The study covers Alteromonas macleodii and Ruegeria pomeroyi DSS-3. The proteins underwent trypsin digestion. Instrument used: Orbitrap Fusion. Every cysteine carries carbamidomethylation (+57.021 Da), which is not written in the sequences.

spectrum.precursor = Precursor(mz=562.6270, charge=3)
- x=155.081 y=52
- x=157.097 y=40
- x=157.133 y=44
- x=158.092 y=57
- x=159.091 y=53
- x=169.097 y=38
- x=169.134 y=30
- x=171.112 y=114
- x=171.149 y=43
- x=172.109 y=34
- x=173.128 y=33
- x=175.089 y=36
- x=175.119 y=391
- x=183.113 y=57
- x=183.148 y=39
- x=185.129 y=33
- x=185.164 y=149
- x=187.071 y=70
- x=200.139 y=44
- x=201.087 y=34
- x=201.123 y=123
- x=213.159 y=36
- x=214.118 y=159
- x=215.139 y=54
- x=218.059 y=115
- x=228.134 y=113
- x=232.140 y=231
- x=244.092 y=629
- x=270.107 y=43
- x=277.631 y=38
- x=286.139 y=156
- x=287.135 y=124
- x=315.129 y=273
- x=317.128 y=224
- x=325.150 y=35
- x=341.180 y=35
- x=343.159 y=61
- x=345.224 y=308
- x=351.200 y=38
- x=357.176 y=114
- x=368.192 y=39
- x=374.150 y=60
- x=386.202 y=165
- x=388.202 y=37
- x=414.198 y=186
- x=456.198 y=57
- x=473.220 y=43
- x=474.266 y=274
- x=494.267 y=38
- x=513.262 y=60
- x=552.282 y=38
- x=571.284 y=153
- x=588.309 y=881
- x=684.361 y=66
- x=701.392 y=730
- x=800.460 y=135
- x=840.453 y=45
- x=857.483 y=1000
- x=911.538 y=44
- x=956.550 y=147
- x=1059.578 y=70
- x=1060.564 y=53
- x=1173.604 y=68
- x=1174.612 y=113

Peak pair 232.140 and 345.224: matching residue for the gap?
That is a gap of 113.084, so it matches leucine or isoleucine (L/I) (residue mass 113.084).

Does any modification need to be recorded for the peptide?
Negative.

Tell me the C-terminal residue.
R, arginine.

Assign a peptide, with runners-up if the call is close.
* ADAVVNCVGVLNELGR (prob. 98%)

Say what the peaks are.
175.119 y1, 232.140 y2, 345.224 y3, 474.266 y4, 588.309 y5, 701.392 y6, 351.200 y6++, 800.460 y7, 857.483 y8, 956.550 y9, 187.071 b2, 357.176 b4, 158.092 y1-NH3, 571.284 y5-NH3, 684.361 y6-NH3, 840.453 y8-NH3, 552.282 b6-H2O, 157.097 int VG, 171.112 int AV, 185.164 int VL-CO, 200.139 int LN-CO, 213.159 int VL, 214.118 int VN, 228.134 int LN, 244.092 int NE, 286.139 int DAV, 317.128 int CVG, 374.150 int VNC, 414.198 int NELG, 473.220 int VVNC

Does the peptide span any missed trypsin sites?
No.

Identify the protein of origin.
NADH ubiquinone oxidoreductase, putative (SPO3772, Q5LLZ2, Ruegeria pomeroyi), residues 71 to 86.

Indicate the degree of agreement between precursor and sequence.
+1.5 ppm, based on a calculated m/z of 562.6262.

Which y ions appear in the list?
y1, y2, y3, y4, y5, y6, y7, y8 and y9.